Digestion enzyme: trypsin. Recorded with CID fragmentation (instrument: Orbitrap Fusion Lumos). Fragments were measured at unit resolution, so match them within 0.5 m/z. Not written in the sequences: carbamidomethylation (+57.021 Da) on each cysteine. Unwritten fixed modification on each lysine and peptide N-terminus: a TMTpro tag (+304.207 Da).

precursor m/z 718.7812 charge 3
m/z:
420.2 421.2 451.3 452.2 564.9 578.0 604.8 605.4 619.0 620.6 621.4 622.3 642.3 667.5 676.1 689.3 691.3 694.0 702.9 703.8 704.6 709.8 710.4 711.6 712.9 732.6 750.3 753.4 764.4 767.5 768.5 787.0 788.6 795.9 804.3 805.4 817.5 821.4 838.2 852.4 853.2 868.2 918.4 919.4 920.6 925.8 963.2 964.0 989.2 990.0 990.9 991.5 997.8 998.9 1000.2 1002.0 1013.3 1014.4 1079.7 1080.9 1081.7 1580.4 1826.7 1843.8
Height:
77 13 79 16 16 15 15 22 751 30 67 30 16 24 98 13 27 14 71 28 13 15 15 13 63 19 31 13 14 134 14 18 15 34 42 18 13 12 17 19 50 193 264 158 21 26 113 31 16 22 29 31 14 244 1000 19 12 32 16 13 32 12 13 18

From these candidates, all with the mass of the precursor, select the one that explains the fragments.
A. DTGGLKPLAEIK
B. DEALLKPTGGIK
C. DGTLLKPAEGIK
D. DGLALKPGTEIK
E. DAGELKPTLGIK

C

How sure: 99%
Peak annotations:
621.4,y3
750.3,y4
918.4,y6
676.1,y7^2
868.2,y11^2
420.2,b1
691.3,b4
619.0,b6^2
702.9,b8^2
767.5,b9^2
795.9,b10^2
712.9,prec-H2O^3
421.2,b1 13C
622.3,y3 13C
919.4,y6 13C